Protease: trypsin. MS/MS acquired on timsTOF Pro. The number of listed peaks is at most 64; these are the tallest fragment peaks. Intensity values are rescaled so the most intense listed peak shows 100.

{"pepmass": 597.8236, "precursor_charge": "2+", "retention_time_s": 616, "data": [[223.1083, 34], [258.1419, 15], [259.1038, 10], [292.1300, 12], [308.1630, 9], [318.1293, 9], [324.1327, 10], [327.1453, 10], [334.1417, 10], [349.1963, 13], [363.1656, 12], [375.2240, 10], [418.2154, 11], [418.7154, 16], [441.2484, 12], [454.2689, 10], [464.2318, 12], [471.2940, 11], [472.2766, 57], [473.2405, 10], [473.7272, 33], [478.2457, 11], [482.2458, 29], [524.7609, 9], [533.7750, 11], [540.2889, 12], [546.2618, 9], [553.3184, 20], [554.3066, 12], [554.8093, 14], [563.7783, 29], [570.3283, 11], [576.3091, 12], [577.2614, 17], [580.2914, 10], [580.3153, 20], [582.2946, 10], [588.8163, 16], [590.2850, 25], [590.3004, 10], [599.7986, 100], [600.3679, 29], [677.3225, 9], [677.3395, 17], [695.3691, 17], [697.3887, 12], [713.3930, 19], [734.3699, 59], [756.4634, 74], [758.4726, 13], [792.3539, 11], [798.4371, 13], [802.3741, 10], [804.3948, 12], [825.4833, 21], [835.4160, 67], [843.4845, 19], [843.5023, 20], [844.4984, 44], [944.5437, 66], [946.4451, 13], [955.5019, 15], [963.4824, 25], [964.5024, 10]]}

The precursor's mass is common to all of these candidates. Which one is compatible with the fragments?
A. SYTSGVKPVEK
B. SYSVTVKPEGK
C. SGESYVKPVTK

A (SYTSGVKPVEK). b and y ions matched: 7 for A, 3 for B and 2 for C.

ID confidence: 0.99
Ions assigned: a2 at 223.11 | y2-18 at 258.14 | b3-18 at 334.14 | y3 at 375.22 | y4-18 at 454.27 | y4 at 472.28 | y10(2+) at 554.31 | y10(2+) 13C at 554.81 | b6-18 at 577.26 | precursor-18(2+) at 588.82 | y5 at 600.37 | y7 at 756.46 | y8-18 at 825.48 | y8 at 843.50 | y9 at 944.54